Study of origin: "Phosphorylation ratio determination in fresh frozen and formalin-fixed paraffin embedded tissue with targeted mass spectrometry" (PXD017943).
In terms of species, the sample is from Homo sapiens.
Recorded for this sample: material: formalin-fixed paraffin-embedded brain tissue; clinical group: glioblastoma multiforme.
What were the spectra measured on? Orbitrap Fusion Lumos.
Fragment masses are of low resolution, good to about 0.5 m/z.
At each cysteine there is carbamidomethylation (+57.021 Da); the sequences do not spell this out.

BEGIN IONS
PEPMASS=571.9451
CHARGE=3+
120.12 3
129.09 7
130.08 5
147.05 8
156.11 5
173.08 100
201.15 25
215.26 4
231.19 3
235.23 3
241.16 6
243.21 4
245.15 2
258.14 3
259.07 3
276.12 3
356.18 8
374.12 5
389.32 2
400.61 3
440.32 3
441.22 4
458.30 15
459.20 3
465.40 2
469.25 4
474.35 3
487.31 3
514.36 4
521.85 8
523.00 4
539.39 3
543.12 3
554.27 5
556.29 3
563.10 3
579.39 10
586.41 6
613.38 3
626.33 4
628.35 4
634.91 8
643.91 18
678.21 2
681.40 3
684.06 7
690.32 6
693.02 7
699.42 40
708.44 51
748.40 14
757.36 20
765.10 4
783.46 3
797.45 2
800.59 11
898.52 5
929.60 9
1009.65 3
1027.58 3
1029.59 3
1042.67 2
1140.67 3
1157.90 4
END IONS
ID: SLEEDLETLKS[Phospho]LEK (confidence 98%)
Monoisotopic mass: 1712.8121 Da; Intensity explained: 74%; Organism: Homo sapiens; Observed mass: 1712.813 Da; Residues whose order the peaks leave open: S1-L2, L9-S11
Peak labels:
147.05: y1
276.12: y2
389.32: y3
797.45: y6
898.52: y7
1027.58: y8
514.36: y8 2+
1140.67: y9
628.35: y10 2+
693.02: y11 2+
757.36: y12 2+
201.15: b2
129.09: y1-H2O
258.14: y2-H2O
259.07: y2-NH3
458.30: y4-H3PO4
586.41: y5-H3PO4
699.42: y6-H3PO4
800.59: y7-H3PO4
929.60: y8-H3PO4
465.40: y8-H3PO4 2+
1042.67: y9-H3PO4
521.85: y9-H3PO4 2+
579.39: y10-H3PO4 2+
643.91: y11-H3PO4 2+
708.44: y12-H3PO4 2+
748.40: y12-H2O 2+
765.10: y13-H3PO4 2+
173.08: a2